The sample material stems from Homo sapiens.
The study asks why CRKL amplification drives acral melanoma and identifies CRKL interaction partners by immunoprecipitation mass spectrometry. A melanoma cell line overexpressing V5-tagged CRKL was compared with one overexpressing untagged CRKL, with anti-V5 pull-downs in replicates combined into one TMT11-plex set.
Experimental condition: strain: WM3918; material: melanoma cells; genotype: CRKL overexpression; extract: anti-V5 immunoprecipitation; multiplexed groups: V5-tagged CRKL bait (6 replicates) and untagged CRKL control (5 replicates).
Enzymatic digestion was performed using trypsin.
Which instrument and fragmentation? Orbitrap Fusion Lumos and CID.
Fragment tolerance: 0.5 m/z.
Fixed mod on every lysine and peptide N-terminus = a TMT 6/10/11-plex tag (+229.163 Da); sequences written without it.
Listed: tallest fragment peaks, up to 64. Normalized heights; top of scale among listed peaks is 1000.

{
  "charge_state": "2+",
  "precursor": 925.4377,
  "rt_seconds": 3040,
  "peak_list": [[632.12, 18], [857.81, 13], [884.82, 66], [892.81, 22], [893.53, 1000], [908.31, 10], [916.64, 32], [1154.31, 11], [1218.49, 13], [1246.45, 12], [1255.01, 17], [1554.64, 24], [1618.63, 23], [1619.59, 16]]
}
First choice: M[Oxidation]NINGQWEGEVN[Deamidated]GR
Estimated confidence: low
Lower-ranked matches: none in contention
Measured neutral mass: 1848.861 Da
Assignments: [(916.64, "parent-H2O++"), (1618.63, "b12"), (632.12, "y6"), (1619.59, "b12 isotope"), (1218.49, "b8")]